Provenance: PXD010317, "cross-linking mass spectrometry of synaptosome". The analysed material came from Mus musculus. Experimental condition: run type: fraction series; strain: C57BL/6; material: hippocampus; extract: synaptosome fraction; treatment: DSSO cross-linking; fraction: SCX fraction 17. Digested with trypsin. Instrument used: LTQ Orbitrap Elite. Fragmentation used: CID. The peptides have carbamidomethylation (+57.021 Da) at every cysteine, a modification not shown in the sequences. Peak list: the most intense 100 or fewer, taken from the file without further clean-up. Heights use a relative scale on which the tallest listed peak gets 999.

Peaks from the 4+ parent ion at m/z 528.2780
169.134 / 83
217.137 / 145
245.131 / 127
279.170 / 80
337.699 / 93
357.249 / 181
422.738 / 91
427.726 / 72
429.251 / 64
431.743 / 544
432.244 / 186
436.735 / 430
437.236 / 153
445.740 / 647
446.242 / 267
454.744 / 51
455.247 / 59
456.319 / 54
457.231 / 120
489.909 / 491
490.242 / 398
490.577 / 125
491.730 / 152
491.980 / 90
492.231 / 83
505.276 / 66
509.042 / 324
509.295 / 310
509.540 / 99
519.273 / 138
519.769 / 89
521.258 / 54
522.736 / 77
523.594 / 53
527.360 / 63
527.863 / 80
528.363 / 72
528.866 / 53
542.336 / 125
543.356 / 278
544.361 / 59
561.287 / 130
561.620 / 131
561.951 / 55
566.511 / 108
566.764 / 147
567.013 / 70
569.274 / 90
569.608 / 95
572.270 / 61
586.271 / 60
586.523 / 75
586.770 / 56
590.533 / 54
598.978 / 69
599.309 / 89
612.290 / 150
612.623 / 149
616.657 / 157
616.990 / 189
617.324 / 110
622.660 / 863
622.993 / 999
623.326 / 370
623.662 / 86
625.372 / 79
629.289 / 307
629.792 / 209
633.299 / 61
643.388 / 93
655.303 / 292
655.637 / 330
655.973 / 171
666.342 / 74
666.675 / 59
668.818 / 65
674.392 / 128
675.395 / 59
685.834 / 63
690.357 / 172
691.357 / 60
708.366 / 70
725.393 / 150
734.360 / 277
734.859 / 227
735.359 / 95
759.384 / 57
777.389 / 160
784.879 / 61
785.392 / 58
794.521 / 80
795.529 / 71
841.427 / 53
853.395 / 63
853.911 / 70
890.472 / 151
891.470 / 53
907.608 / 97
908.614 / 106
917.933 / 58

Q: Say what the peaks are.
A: 622.993 y17+++ isotope, 622.660 y17+++, 489.909 y13+++, 490.242 y13+++ isotope, 623.326 y17+++ 2nd isotope, 629.289 y11++, 734.360 y13++, 734.859 y13++ isotope, 629.792 y11++ isotope, 217.137 a2, 561.620 y15+++ isotope, 561.287 y15+++, 245.131 b2, 490.577 y13+++ 2nd isotope, 542.336 b5, 735.359 y13++ 2nd isotope, 643.388 b6, 599.309 y16+++ isotope, 623.662 y17+++ 3rd isotope, 625.372 b6-H2O, 522.736 y9++, 666.342 y18+++, 598.978 y16+++, 429.251 b4, 685.834 y12++, 572.270 y10++, 784.879 y14++, 666.675 y18+++ isotope, 561.951 y15+++ 2nd isotope, 523.594 y14+++, 841.427 y15++

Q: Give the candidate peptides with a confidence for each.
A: LMALLTPLNVNCHASDGRK - 0.99

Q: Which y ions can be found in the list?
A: y9, y10, y11, y12, y13, y14, y15, y16, y17 and y18.

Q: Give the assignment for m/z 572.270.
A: For m/z 572.270, the assignment is y10++: the last 10 residues (VNCHASDGRK), charge 2+.

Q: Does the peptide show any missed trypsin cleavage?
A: The peptide has 1, after R18.

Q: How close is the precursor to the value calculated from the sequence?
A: By calculation the m/z is 528.2779, which means an error of +0.3 ppm.